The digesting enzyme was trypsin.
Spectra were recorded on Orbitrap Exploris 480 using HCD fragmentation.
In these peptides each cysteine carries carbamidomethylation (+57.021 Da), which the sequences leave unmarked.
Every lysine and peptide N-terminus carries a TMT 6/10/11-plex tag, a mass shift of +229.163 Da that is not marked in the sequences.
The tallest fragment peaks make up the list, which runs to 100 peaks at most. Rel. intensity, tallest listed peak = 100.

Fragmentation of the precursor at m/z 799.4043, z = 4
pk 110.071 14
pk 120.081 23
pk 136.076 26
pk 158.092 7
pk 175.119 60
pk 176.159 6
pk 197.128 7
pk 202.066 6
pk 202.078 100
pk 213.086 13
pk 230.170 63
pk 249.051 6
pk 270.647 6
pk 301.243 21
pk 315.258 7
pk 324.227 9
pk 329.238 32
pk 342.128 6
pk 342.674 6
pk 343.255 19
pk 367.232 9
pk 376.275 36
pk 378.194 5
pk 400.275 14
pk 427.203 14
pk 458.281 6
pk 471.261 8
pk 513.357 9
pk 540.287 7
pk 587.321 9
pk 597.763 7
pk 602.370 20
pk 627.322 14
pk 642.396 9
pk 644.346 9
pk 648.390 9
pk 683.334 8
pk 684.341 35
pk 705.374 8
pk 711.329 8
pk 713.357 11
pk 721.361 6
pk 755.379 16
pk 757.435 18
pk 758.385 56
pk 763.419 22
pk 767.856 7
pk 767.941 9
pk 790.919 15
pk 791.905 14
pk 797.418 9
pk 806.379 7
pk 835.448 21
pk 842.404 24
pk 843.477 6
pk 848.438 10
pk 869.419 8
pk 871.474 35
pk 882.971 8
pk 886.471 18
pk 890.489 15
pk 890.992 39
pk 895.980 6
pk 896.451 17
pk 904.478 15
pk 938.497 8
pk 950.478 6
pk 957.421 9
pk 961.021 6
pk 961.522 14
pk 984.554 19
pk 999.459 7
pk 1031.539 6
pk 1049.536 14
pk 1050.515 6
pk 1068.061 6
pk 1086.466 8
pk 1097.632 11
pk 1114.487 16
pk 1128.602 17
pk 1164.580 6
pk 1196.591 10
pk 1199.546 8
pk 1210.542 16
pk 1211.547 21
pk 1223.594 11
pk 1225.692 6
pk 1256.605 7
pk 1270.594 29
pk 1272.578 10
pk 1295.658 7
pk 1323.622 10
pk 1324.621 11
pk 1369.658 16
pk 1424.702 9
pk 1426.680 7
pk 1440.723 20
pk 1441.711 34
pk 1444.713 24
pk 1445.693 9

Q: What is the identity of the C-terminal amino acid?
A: Residue: arginine (R).

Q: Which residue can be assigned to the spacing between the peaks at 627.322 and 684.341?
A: The step is 57.019; glycine (G) has residue mass 57.021 and matches it.

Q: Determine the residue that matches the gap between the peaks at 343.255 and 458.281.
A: The observed gap, 115.026, agrees with the residue mass of aspartate (D), 115.027.

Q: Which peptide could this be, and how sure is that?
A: IDEGNILLQQEM(ox)EILPDENAGSLHDR
Assignment confidence: 99%

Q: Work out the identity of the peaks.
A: 110.071 -> immonium H | 158.092 -> y1-NH3 | 175.119 -> y1 | 230.170 -> intact tag | 270.647 -> y4^2+ | 315.258 -> a1 | 324.227 -> int. ILP | 342.128 -> int. PDE | 342.674 -> y6^2+ | 343.255 -> b1 | 378.194 -> y7^2+ | 427.203 -> y3 | 458.281 -> b2 | 540.287 -> y4 | 587.321 -> b3 | 627.322 -> y5 | 644.346 -> b4 | 684.341 -> y6 | 755.379 -> y7 | 758.385 -> b5 | 843.477 -> a6 | 869.419 -> y8 | 871.474 -> b6 | 984.554 -> b7 | 1097.632 -> b8 | 1210.542 -> y11 | 1211.547 -> y11 M+1 | 1225.692 -> b9 | 1323.622 -> y12 | 1324.621 -> y12 M+1 | 1426.680 -> y25^2+ | 1444.713 -> b24-NH3^2+